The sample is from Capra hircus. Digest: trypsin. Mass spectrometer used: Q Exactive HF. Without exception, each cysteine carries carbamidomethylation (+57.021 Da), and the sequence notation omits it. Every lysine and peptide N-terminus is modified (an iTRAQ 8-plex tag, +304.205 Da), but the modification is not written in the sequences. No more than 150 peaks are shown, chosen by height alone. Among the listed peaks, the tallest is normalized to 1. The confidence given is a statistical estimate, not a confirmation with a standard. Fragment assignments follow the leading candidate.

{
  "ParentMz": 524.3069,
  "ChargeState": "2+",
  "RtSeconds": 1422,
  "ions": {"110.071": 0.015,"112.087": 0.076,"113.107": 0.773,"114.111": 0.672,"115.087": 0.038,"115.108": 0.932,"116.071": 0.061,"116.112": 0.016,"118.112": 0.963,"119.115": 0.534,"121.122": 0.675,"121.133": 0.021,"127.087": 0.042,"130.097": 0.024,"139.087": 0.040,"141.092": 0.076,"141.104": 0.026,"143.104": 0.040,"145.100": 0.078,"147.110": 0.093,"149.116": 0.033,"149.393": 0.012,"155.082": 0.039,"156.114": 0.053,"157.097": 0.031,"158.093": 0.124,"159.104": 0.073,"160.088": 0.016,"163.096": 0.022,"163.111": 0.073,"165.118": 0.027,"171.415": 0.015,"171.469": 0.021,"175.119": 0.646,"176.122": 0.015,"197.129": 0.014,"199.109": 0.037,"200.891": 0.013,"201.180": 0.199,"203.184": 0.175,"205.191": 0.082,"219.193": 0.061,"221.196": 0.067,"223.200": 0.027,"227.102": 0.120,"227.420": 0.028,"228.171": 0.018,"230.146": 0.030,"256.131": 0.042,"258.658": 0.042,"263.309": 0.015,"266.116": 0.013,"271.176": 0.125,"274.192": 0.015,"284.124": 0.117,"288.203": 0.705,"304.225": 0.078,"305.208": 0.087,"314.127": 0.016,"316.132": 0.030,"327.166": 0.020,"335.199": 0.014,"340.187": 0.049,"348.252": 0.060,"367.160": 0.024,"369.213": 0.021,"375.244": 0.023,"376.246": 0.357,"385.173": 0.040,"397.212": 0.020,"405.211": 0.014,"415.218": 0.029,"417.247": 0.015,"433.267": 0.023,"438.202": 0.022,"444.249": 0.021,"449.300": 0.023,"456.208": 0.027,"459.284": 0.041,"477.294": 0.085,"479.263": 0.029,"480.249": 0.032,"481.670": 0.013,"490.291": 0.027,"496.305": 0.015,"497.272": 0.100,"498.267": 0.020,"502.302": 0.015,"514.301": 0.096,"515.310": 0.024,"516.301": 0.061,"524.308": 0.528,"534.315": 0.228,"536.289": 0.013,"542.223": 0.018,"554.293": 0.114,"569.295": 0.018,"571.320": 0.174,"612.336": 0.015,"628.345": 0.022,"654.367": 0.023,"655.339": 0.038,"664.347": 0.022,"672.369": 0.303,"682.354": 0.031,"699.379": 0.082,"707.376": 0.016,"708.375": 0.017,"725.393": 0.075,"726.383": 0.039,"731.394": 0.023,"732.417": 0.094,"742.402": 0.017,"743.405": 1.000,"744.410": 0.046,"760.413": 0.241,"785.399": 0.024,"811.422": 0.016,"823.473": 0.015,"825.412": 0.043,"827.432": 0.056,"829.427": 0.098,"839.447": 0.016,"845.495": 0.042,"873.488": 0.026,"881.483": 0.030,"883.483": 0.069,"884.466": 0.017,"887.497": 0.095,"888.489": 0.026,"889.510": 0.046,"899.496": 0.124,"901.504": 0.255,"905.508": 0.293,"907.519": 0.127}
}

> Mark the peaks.
175.119: y1 | 288.203: y2 | 417.247: y3 | 514.301: y4 | 571.320: y5 | 672.369: y6 | 376.246: b1 | 477.294: b2 | 534.315: b3 | 760.413: b5 | 873.488: b6 | 158.093: y1-NH3 | 271.176: y2-NH3 | 497.272: y4-NH3 | 554.293: y5-NH3 | 654.367: y6-H2O | 655.339: y6-NH3 | 459.284: b2-H2O | 516.301: b3-H2O | 742.402: b5-H2O | 348.252: a1 | 449.300: a2 | 732.417: a5 | 524.308: p^2 | 127.087: int(GP-CO) | 155.082: int(GP) | 199.109: int(PE-CO) | 227.102: int(PE) | 256.131: int(TGP) | 284.124: int(GPE) | 340.187: int(PEL) | 385.173: int(TGPE) | 112.087: immonium R-NH3 | 113.107: reporter | 114.111: reporter | 115.108: reporter | 116.112: reporter | 118.112: reporter | 119.115: reporter | 121.122: reporter | 176.122: y1 iso1

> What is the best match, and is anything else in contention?
ATGPELR [0.90]

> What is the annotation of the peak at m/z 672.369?
The peak at m/z 672.369 belongs to y6, i.e. the last 6 residues (TGPELR), charge 1+.

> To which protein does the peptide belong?
Queuosine 5'-phosphate N-glycosylase/hydrolase (QNG1, A0A452FIJ0), residues 39 to 45.

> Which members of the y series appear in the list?
y1, y2, y3, y4, y5 and y6.

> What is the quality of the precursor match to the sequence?
Referenced to the computed m/z of 524.3086, the error is -3.3 ppm.